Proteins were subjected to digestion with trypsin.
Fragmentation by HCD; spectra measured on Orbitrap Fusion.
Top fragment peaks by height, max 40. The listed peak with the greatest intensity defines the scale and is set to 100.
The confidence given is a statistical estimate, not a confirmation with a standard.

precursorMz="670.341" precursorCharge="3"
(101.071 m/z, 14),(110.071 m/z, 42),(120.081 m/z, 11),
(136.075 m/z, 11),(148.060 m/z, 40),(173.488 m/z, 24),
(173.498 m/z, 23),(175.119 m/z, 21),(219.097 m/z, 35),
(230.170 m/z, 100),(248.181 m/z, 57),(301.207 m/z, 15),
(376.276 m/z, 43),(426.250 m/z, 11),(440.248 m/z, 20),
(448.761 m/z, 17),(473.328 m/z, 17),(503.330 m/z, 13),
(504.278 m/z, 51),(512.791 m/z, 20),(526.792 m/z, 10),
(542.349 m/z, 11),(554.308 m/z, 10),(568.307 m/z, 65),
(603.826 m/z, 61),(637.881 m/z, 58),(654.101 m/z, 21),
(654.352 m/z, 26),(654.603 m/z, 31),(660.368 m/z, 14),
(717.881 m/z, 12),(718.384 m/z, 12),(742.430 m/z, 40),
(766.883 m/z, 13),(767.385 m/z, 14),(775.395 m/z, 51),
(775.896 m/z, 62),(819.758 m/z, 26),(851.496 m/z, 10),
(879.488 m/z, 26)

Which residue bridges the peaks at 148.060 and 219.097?
Here the gap is 71.037, a match for alanine (A) with its residue mass of 71.037.

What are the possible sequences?
1) [TMT6plex]-ALQEAHQQALDDLQAE (99%)

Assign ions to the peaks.
immonium Q (101.071); immonium H (110.071); y1 (148.060); y2 (219.097); whole tag (230.170); b1 (301.207); b6++ (440.248); b7++ (504.278); b3 (542.349); b8++ (568.307); b9++ (603.826); b10++ (660.368); b11++ (717.881); b11++ M+1 (718.384); b5 (742.430); b12-NH3++ (766.883); b12-NH3++ M+1 (767.385); b12++ (775.395); b12++ M+1 (775.896); a6 (851.496); b6 (879.488)

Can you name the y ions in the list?
y1 and y2.

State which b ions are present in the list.
b1, b3, b5, b6, b7, b8, b9, b10, b11 and b12.

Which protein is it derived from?
Myosin-7 (MYH7, P79293), residues 998 to 1013; it is shared, with other genes numbering 22.